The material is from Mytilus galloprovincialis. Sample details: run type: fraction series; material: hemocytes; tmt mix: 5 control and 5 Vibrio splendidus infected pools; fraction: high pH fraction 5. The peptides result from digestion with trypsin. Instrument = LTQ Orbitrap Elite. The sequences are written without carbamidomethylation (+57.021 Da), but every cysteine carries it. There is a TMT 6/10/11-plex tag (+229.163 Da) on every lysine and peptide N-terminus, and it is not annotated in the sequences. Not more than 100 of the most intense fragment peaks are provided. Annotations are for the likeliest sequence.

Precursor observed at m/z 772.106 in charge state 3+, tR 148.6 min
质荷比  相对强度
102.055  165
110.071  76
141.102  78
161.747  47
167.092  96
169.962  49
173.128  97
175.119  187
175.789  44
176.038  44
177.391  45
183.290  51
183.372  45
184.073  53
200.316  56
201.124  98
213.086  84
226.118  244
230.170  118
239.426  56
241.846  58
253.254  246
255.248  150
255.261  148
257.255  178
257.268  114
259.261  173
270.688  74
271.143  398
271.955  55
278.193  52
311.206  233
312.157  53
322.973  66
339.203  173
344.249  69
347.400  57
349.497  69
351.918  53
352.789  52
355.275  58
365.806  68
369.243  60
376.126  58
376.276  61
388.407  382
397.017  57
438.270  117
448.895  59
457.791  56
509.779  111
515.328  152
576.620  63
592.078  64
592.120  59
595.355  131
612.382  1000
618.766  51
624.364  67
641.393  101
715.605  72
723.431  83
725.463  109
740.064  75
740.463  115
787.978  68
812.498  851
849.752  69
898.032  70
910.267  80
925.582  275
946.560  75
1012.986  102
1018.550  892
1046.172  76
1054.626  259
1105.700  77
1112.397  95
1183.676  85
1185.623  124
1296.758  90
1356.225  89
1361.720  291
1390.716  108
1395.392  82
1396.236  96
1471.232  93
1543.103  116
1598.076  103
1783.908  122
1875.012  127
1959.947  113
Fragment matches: 175.119 y1, 515.328 y5, 612.382 y6, 725.463 y7, 812.498 y8, 925.582 y9, 1054.626 y10, 1183.676 y11, 1296.758 y12, 641.393 b4, 740.463 b5, 1018.550 b7, 509.779 b7^2, 595.355 y6-NH3, 624.364 b4-NH3, 723.431 b5-NH3, 226.118 PAG internal, 339.203 LPAG internal, 438.270 PAGIV internal, 102.055 Imm-E, 230.170 whole tag
Candidate: RPASVYDLEEISLPAGIVR 0.99
Monoisotopic mass: 2313.2895 Da | Intensity explained: 44% | Backbone bonds with an ion: 11 of 18 | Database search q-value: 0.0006 | From protein: protein-serine/threonine phosphatase (MGAL_10B036733, A0A8B6HDR7) | Position in protein: 766-784 | Taxon: Mytilus galloprovincialis | Measured neutral mass: 2313.296 Da